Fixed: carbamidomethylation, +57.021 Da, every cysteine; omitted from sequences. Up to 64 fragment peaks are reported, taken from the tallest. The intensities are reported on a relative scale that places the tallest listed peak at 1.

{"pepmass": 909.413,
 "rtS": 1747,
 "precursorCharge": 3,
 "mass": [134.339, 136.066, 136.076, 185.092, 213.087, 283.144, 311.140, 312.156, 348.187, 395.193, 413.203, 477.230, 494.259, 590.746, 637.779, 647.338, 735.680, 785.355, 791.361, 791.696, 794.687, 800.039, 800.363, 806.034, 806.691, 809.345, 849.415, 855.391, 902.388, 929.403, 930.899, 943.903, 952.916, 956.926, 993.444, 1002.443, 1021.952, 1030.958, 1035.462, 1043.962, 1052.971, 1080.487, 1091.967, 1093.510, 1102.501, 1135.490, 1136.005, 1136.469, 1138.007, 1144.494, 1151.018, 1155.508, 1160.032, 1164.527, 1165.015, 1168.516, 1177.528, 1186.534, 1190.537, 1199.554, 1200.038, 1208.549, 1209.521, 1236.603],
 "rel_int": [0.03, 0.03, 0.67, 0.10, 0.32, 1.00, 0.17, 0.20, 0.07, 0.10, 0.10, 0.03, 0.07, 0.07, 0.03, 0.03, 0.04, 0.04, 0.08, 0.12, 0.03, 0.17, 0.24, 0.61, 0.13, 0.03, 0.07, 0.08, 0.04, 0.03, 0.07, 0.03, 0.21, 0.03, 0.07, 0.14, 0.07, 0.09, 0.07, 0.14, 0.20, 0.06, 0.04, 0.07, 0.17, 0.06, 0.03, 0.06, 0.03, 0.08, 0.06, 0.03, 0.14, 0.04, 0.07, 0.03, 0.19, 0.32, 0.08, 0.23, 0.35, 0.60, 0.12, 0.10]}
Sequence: YFPDVTVTWEVDGTTQTTGIENSK, carrying a potassium ion in place of a proton (+37.956 Da) at an undetermined site (confidence 0.90)
Fragment matches:
136.08: Imm-Y
185.09: internal PD-28
213.09: internal PD
283.14: a2
311.14: b2
312.16: internal PDV
348.19: y3
413.20: internal PDVT
477.23: y4
647.34: y6
800.36: y15-18(2+)
806.03: y22(3+)
809.35: y15(2+)
849.42: y8
902.39: y16(2+)
943.90: y17-18(2+)
952.92: y17(2+)
993.44: y18-18(2+)
1002.44: y18(2+)
1043.96: y19-18(2+)
1052.97: y19(2+)
1093.51: y20-18(2+)
1102.50: y20(2+)
1151.02: y21-18(2+)
1160.03: y21(2+)
1199.55: y22-18(2+)
1200.04: y22-17(2+)
1208.55: y22(2+)
1236.60: y12

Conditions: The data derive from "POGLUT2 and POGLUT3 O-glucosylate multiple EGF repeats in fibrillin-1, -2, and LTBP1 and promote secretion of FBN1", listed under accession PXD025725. The sample was prepared from Homo sapiens. Conditions of this sample: strain: primary dermal fibroblasts; material: FBN1 immunoprecipitated from conditioned medium; protein: endogenous full-length FBN1. Peptides were generated by digestion with trypsin. The instrument in this experiment was Q Exactive; ions were fragmented by HCD.